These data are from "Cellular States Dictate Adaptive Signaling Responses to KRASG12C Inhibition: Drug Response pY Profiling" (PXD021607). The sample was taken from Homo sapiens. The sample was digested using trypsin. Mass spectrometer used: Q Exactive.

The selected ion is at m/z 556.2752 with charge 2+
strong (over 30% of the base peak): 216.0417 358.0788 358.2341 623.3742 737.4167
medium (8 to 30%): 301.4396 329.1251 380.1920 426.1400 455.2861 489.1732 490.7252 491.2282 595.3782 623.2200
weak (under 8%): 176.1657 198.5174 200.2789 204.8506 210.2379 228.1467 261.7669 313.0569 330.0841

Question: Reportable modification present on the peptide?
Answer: Yes. Modification entry: a TMT 6/10/11-plex tag on the N-terminus and phosphorylation on Y6.

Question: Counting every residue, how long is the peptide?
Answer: The peptide is 7 residues long.

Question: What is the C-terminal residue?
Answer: Leucine or isoleucine, symbol L/I.

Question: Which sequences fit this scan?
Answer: (+229.16)-QPPANY(+79.97)I
Conf.: 95%

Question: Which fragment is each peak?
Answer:
immonium Y(ph) 216.0417
internal-NY(+79.97)-CO 330.0841
internal-NY(+79.97) 358.0788
b(1)+ 358.2341
internal-PPAN 380.1920
b(2)+ 455.2861
y(3)+ 489.1732
a(4)+ 595.3782
b(4)+ 623.3742
b(5)+ 737.4167

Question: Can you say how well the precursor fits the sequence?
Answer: Theoretical m/z = 556.2730, thus error = +4.0 ppm.